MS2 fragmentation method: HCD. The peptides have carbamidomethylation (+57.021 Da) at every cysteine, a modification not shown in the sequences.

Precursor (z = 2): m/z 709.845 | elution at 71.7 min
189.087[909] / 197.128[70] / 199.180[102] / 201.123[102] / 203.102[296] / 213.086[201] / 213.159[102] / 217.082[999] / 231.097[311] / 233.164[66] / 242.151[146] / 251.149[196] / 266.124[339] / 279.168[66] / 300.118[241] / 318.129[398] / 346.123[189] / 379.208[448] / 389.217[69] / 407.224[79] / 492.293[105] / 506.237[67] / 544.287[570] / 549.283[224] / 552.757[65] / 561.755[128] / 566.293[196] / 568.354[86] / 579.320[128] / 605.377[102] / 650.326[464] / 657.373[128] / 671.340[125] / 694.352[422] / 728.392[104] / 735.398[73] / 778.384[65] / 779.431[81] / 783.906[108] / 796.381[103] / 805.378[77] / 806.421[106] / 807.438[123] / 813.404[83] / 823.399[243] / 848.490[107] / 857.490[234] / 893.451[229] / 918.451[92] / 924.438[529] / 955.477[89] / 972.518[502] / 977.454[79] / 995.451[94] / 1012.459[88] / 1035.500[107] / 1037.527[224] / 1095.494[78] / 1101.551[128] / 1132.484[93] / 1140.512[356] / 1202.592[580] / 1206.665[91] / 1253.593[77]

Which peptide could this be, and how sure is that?
SETEDSILHQLF
Confidence in the match: 99%

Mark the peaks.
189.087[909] a2 / 197.128[70] none / 199.180[102] none / 201.123[102] int. SI / 203.102[296] int. ET-CO / 213.086[201] int. ET-H2O / 213.159[102] none / 217.082[999] b2 / 231.097[311] int. ET / 233.164[66] none / 242.151[146] int. QL / 251.149[196] int. LH / 266.124[339] int. HQ / 279.168[66] y2 / 300.118[241] b3-H2O / 318.129[398] b3 / 346.123[189] int. TED / 379.208[448] int. LHQ / 389.217[69] y3-H2O / 407.224[79] y3 / 492.293[105] int. ILHQ / 506.237[67] none / 544.287[570] y4 / 549.283[224] none / 552.757[65] none / 561.755[128] b10-H2O++ / 566.293[196] none / 568.354[86] none / 579.320[128] none / 605.377[102] none / 650.326[464] none / 657.373[128] y5 / 671.340[125] none / 694.352[422] none / 728.392[104] none / 735.398[73] none / 778.384[65] none / 779.431[81] none / 783.906[108] none / 796.381[103] none / 805.378[77] none / 806.421[106] none / 807.438[123] none / 813.404[83] none / 823.399[243] none / 848.490[107] none / 857.490[234] y7 / 893.451[229] none / 918.451[92] none / 924.438[529] none / 955.477[89] y8-NH3 / 972.518[502] y8 / 977.454[79] none / 995.451[94] none / 1012.459[88] b9 / 1035.500[107] none / 1037.527[224] none / 1095.494[78] none / 1101.551[128] y9 / 1132.484[93] none / 1140.512[356] b10 / 1202.592[580] y10 / 1206.665[91] none / 1253.593[77] b11

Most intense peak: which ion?
m/z 217.082 is due to b2, that is, the first 2 residues (SE), charge 1+.